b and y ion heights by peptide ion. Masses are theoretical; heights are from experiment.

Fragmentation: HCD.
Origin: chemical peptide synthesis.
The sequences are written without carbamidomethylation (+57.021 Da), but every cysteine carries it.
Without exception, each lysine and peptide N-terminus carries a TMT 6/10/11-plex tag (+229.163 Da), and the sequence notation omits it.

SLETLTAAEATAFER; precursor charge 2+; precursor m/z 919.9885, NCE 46
175.12|100 <y1>
317.20|99 <b1>
559.33|76 <b3>
660.38|55 <b4>
773.46|37 <b5>
430.29|36 <b2>
694.35|24 <y6>
874.51|23 <b6>
945.55|15 <b7>
304.16|12 <y2>
705.35|12 <y13++>
451.23|10 <y3>
522.27|10 <y4>
623.31|7 <y5>
965.47|7 <y9>
1066.52|7 <y10>
1280.65|7 <y12>
894.43|6 <y8>
1016.58|6 <b8>

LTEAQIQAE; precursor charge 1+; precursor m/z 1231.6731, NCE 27
885.52|100 <b6>
772.44|88 <b5>
1013.58|85 <b7>
1084.62|60 <b8>
644.38|28 <b4>
573.34|25 <b3>
343.25|9 <b1>
444.30|6 <b2>
889.43|2 <y8>
347.16|1 <y3>

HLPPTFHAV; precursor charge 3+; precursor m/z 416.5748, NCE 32
367.23|100 <b1>
480.31|55 <b2>
671.35|21 <y6>
326.18|13 <y3>
384.71|12 <y7++>
768.40|10 <y7>
184.12|6 <b1++>
336.18|6 <y6++>
118.09|4 <y1>
189.12|4 <y2>
289.19|4 <b3++>
388.24|4 <b5++>
574.30|4 <y5>
240.66|3 <b2++>
473.25|3 <y4>
775.47|1 <b5>

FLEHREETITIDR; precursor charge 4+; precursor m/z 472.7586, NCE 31
504.28|100 <y4>
636.33|91 <b8++>
585.81|41 <b7++>
403.23|40 <y3>
175.12|25 <y1>
290.15|22 <y2>
424.56|21 <b8+++>
692.87|19 <b9++>
390.88|16 <b7+++>
619.37|11 <b3>
617.36|8 <y5>
252.64|6 <y4++>
424.23|6 <y7++>
490.32|6 <b2>
635.33|6 <y10++>
377.24|5 <b1>
743.40|4 <b10++>
456.77|3 <b5++>
521.29|3 <b6++>
566.80|3 <y9++>
347.86|2 <b6+++>
423.89|2 <y10+++>
495.93|2 <b10+++>
202.12|1 <y3++>
378.72|1 <b4++>
718.41|1 <y6>

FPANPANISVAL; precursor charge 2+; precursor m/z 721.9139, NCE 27
659.37|100 <b4>
941.50|45 <b7>
827.46|40 <b6>
1054.59|17 <b8>
203.14|15 <y2>
377.24|10 <b1>
1141.62|10 <b9>
389.24|6 <y4>
302.21|5 <y3>
132.10|4 <y1>
784.46|4 <y8>
1240.69|4 <b10>
545.33|2 <b3>
502.32|1 <y5>

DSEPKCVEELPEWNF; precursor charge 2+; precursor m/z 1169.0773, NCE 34
766.89|100 <b9++>
823.43|61 <b10++>
936.48|35 <b12++>
702.37|29 <b8++>
561.27|18 <b3>
1532.77|13 <b9>
345.20|12 <b1>
692.30|12 <y5>
637.84|10 <b7++>
871.96|7 <b11++>
1086.54|7 <b14++>
1403.72|7 <b8>
1645.85|7 <b10>
466.21|5 <y3>
280.13|4 <y2>
432.23|4 <b2>
1274.68|4 <b7>
1029.52|3 <b13++>
1175.61|3 <b6>
805.39|2 <y6>

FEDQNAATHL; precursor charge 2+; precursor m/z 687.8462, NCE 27
269.16|100 <y2>
622.30|100 <b9++>
1106.53|78 <b8>
1005.48|44 <b7>
370.21|33 <y3>
621.31|33 <b3>
934.45|22 <b6>
754.38|11 <y7>

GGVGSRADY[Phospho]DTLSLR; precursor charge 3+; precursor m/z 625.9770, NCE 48
175.12|100 <y1>
465.25|46 <b8++>
589.37|45 <y5>
644.28|37 <b10++>
500.30|35 <b4>
443.28|34 <b3>
344.21|31 <b2>
375.24|25 <y3>
372.22|17 <b6++>
288.20|16 <y2>
488.32|15 <y4>
587.34|14 <b5>
586.77|9 <b9++>
704.39|9 <y6>
287.19|8 <b1>
694.81|7 <b11++>
1133.49|6 <y9>
407.74|4 <b7++>
645.30|4 <y10++>
947.42|4 <y7>
1062.45|4 <y8>
1289.59|2 <y10>

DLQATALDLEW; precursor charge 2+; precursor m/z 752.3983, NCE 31
1057.57|100 <b8>
829.46|48 <b6>
758.42|33 <b5>
942.55|27 <b7>
657.38|24 <b4>
586.34|21 <b3>
1170.66|20 <b9>
1299.70|16 <b10>
205.10|13 <y1>
458.28|4 <b2>
334.14|3 <y2>
345.20|3 <b1>

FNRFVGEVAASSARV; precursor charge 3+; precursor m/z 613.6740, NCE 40
661.36|100 <y7>
540.30|83 <b7++>
625.35|75 <b9++>
590.33|51 <y6>
589.83|48 <b8++>
660.87|48 <b10++>
324.19|38 <b3++>
946.50|38 <y10>
519.29|28 <y5>
704.38|28 <b11++>
760.43|26 <y8>
377.24|18 <b1>
747.90|15 <b12++>
1192.63|12 <y12>
1045.56|9 <y11>
397.73|8 <b4++>
432.26|8 <y4>
447.26|8 <b5++>
647.38|8 <b3>
118.09|6 <y1>
475.77|6 <b6++>
274.19|5 <y2>
889.47|5 <y9>
674.87|3 <y13++>
731.89|3 <y14++>
1079.58|3 <b7>

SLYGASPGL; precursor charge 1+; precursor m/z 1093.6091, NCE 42
317.20|100 <b1>
430.29|57 <b2>
650.37|57 <b4>
593.35|34 <b3>
721.41|15 <b5>
286.18|11 <y3>
808.44|3 <b6>
373.21|2 <y4>
189.12|1 <y2>

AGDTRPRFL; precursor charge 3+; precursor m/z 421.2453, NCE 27
395.24|100 <y6++>
473.26|53 <b3>
532.32|5 <y4>
365.71|1 <b5++>

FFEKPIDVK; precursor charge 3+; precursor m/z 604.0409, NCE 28
668.39|100 <b7++>
505.81|53 <b4++>
475.34|50 <y2>
579.39|31 <y6++>
610.88|21 <b6++>
717.44|21 <y8++>
800.51|21 <y5>
590.37|15 <y3>
377.24|12 <b1>
653.35|12 <b3>
717.92|12 <b8++>
376.28|8 <y1>
643.91|8 <y7++>
400.76|4 <y5++>
554.33|3 <b5++>
524.31|2 <b2>